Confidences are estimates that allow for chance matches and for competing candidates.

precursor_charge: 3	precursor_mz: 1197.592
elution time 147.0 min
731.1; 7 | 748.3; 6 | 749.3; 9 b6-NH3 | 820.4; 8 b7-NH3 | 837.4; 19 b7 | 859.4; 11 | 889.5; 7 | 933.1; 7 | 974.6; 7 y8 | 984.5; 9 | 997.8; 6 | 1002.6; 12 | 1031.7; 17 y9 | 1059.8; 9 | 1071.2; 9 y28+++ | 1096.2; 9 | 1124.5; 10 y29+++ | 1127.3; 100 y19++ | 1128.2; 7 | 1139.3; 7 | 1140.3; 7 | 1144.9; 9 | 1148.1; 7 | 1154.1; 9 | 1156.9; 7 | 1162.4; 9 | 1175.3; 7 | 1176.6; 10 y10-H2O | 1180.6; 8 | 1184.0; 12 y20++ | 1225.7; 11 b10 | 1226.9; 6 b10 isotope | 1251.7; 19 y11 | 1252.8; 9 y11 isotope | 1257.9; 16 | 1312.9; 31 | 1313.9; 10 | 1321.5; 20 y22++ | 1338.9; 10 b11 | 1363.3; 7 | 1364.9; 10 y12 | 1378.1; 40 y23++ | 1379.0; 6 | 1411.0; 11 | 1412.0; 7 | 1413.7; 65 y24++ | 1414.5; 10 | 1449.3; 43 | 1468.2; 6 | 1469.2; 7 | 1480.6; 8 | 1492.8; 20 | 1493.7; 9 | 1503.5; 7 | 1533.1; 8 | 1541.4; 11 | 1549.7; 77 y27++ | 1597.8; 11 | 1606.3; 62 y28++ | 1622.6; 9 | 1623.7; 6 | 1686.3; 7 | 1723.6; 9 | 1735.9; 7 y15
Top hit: (+57.02)-YC(+57.02)INSAAIQFIPYEKLEELGYGDLISHFDK [0.70]; something else [0.30]
Neutral mass: 3589.754 Da

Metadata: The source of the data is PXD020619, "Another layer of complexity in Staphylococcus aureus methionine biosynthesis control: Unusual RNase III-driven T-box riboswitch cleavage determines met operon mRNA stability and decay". Sample species: Staphylococcus aureus subsp. aureus str. Newman. Sample details: strain: Newman; material: cells; medium: chemically defined medium without methionine; treatment: methionine addition after methionine deprivation; dose: 10 mM methionine; time: 60 min after methionine addition; method: Orbitrap Elite, label-free. The proteins underwent trypsin digestion. Precursors were fragmented using CID. The fragment scans are low resolution (about ±0.5 m/z).